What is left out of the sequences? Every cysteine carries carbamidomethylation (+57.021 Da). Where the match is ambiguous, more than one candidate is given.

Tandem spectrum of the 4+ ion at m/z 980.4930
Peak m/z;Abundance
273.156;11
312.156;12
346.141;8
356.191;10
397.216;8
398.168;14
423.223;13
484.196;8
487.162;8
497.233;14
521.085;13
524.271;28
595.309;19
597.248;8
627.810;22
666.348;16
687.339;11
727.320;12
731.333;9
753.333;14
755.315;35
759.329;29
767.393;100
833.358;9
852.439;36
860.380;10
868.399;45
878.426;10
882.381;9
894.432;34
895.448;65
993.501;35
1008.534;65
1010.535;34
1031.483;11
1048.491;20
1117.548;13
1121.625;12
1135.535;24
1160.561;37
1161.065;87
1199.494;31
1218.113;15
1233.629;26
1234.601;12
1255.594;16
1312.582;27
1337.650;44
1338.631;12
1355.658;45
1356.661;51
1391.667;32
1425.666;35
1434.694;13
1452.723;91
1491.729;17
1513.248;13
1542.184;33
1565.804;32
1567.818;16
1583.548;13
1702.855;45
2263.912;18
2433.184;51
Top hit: QLSGKPGNEVFDTLISACDALHISDEIIQTAATFEK, 0.90
Mass error: +1.8 ppm; Intensity explained: 60%; Backbone bonds with an ion: 15 of 35; From protein: TldD/PmbA family protein (FUT82_12645, A0A0B7GX77); Measured neutral mass: 3917.943 Da; Stretches of unproven order: Q1-V10, F11-T13, S16-L21, S24-E26, F34-K36
Explained peaks: 423.223: y3; 524.271: y4; 595.309: y5; 666.348: y6; 767.393: y7; 895.448: y8; 1008.534: y9; 1121.625: y10; 1452.723: y13; 1565.804: y14; 1702.855: y15; 1160.561: y21 2+; 2433.184: y22; 1010.535: b10; 687.339: b13 2+; 878.426: y8-NH3; 1233.629: y11-NH3; 312.156: b3-NH3; 894.432: b9-NH3; 993.501: b10-NH3; 1255.594: b12-NH3; 627.810: b12-H2O 2+; 1355.658: b13-H2O; 273.156: internal-SGK; 398.168: internal-PGNE; 497.233: internal-PGNEV; 1161.065: y21 2+ isotope; 1356.661: b13-H2O isotope

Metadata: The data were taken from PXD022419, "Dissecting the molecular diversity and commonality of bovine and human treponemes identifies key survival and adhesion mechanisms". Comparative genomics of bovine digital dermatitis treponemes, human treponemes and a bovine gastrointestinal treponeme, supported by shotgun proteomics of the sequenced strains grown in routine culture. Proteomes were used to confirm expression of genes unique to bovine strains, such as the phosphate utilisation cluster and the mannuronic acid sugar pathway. Sample details: organism: Treponema phagedenis; material: cell pellet. Peptides were generated by digestion with trypsin. Run on Q Exactive.